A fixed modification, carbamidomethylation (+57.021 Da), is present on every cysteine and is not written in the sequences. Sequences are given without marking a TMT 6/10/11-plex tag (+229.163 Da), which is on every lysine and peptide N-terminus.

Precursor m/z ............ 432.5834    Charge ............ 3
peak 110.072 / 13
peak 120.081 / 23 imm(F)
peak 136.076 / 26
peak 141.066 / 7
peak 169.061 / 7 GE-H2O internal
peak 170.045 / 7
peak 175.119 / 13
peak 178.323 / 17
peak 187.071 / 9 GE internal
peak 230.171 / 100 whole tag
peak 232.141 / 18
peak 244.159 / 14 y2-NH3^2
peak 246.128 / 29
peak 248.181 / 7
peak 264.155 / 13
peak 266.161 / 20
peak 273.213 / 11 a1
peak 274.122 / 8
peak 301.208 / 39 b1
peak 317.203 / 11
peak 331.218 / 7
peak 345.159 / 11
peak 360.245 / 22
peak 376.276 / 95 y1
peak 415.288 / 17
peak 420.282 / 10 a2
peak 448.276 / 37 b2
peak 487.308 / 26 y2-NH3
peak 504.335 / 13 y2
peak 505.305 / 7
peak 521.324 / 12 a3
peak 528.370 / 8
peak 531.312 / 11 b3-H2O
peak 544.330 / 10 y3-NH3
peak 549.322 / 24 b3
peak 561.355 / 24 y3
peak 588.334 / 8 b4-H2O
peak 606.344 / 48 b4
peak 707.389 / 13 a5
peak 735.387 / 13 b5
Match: AFTGEGQK
Certainty: 99%
PTMs: only the fixed ones; Formula: C52[13C]8H96N12[15N]2O17; Precursor error: -0.3 ppm; Bonds covered: 7 of 7; Source protein: NSFL1 cofactor p47 (NSFL1C, Q9UNZ2); Residues: 252-259

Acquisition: Taxon: Homo sapiens. Experimental condition: material: cultured cells. Protein cleavage by trypsin. Tandem mass spectra were obtained on Orbitrap Fusion Lumos by means of HCD fragmentation.